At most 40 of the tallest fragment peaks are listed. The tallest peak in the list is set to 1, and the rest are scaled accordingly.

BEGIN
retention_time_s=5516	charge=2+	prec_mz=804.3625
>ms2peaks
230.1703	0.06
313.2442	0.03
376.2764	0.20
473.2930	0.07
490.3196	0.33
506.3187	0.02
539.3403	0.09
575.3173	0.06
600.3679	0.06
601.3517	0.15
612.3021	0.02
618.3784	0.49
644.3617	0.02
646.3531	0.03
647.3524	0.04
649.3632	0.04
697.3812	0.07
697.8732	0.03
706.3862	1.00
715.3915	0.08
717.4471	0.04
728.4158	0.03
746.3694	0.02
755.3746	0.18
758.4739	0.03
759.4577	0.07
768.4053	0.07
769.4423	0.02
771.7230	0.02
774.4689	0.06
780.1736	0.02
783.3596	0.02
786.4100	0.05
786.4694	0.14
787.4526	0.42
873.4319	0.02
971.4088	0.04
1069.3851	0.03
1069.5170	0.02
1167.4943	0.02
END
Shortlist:
#1 [TMT6plex]-IYS[Phospho]S[Phospho]NDYK[TMT6plex] - near certain, 98%
Modified residues: a TMT 6/10/11-plex tag on the N-terminus, phosphorylation on S3, phosphorylation on S4 and a TMT 6/10/11-plex tag on K8
Calculated monoisotopic mass: 1606.7087 Da
Error: +1.1 ppm
From protein: Uncharacterized protein (PF3D7_0814500, Q8IAY2)
Residues: 524-531
Protein's organism: Plasmodium falciparum
Neutral mass: 1606.710 Da
Assigned peaks: 230.17: intact tag, 376.28: y1, 506.32: b2, 539.34: y2, 755.37: precursor-H3PO4^2+, 768.41: y4, 971.41: b6-H3PO4, 1069.39: b6, 1167.49: y7-H3PO4

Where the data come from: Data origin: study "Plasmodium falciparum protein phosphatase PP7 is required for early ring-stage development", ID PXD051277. Taxon: Plasmodium falciparum 3D7. Recorded for this sample: strain: 3D7 DiCre PP7-HA:loxP; material: schizonts (saponin-lysed parasite pellet); medium: RPMI 1640 with Albumax II in human erythrocytes; extract: SMOAC phosphopeptide enrichment, basic reversed-phase fractionation; tmt channels: vehicle (DMSO) vs rapamycin-induced PP7 disruption, 5 each; fraction: fraction 4. Peptides were generated by digestion with trypsin. The measurements used Orbitrap Eclipse as the mass spectrometer and CID for fragmentation.